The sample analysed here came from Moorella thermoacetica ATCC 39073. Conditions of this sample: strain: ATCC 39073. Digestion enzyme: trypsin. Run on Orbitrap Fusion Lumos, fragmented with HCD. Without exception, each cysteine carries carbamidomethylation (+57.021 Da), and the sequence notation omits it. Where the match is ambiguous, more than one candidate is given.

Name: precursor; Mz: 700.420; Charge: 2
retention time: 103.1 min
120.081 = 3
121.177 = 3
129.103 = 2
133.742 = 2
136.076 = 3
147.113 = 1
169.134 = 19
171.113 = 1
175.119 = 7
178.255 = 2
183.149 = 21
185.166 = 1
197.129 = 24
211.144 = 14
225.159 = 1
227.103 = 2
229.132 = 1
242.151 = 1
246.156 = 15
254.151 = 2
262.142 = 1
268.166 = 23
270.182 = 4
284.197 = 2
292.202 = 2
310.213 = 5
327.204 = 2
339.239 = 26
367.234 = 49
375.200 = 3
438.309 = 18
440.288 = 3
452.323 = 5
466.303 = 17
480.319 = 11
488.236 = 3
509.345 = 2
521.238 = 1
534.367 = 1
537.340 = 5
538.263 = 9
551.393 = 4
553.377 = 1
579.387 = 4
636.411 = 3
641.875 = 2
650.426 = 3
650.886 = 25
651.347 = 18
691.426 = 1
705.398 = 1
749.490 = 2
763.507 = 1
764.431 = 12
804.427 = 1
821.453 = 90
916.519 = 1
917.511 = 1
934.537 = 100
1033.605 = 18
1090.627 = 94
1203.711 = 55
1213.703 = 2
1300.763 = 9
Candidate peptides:
* VPLGVIGIIYEAR: high
Modifications: none; Matched intensity: 94%; Cleavages seen: 12 of 12; Neutral mass: 1398.825 Da; Stretches of unproven order: none
Peak assignments: 934.537 -> y8; 1090.627 -> y10; 821.453 -> y7; 1203.711 -> y11; 367.234 -> b4; 339.239 -> a4; 650.886 -> y12(2+); 197.129 -> b2; 268.166 -> internal PLG; 183.149 -> internal PL-CO; 169.134 -> a2; 651.347 -> y5; 438.309 -> a5; 1033.605 -> y9; 466.303 -> b5; 246.156 -> y2; 211.144 -> internal PL; 764.431 -> y6; 480.319 -> internal PLGVI; 538.263 -> y4; 1300.763 -> y12; 175.119 -> y1; 310.213 -> b3; 537.340 -> internal PLGVIG; 579.387 -> b6; 270.182 -> internal LGV; 551.393 -> a6; 136.076 -> imm Y; 375.200 -> y3; 636.411 -> b7; 284.197 -> internal IGI; 292.202 -> b3-H2O; 749.490 -> b8; 641.875 -> y12-H2O(2+); 327.204 -> internal GVIG; 521.238 -> y4-NH3; 804.427 -> y7-NH3; 229.132 -> y2-NH3; 171.113 -> internal LG; 917.511 -> y8-NH3; 916.519 -> y8-H2O